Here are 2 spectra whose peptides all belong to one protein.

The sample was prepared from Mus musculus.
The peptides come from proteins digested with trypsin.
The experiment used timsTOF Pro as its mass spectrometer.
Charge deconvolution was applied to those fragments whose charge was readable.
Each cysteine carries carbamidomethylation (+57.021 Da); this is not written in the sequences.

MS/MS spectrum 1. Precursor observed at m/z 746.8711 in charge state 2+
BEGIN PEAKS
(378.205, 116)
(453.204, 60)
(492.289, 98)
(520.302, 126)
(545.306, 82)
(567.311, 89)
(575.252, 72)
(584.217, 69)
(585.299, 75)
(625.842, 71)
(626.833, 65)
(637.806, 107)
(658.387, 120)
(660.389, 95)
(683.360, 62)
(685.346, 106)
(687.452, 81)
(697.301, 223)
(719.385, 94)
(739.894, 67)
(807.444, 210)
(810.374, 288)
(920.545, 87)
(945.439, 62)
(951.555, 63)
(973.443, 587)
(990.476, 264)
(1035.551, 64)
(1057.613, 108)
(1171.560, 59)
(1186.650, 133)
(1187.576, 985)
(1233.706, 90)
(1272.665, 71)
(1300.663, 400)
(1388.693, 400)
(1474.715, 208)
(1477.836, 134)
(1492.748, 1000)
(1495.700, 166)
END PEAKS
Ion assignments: y4 = 520.30, b5 = 584.22, y5 = 683.36, b11-18^2+ = 685.35, b6 = 697.30, b7 = 810.37, b8 = 973.44, b9 = 1187.58, a10 = 1272.67, b10 = 1300.66
Assignment: EHMGEILYK(+86.04)LSS, highly likely

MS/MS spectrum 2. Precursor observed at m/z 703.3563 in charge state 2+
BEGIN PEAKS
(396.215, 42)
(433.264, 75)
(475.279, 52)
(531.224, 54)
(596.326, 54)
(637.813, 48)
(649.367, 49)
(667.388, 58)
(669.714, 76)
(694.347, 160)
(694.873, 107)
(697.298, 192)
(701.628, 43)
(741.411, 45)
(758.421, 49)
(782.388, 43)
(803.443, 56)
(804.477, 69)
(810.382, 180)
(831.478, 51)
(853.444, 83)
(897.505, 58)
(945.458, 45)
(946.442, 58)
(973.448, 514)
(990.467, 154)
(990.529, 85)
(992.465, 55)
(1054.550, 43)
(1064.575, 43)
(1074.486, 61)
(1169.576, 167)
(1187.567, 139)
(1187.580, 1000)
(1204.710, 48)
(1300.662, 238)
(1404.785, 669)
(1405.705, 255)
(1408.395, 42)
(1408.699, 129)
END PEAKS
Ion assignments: y3 = 433.26, y4 = 596.33, parent-18^2+ = 694.35, b6 = 697.30, a7 = 782.39, y6-18 = 804.48, b7 = 810.38, b8 = 973.45, b9-18 = 1169.58, b9 = 1187.58, b10 = 1300.66, parent = 1405.71
Assignment: EHMGEILYK(+86.04)LS, highly likely

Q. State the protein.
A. V-type proton ATPase catalytic subunit A (Atp6v1a, P50516).

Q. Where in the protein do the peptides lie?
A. EHMGEILYKLS (572-582), EHMGEILYKLSS (572-583).

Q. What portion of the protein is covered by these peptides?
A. Of 617 residues, they cover 12 (2%).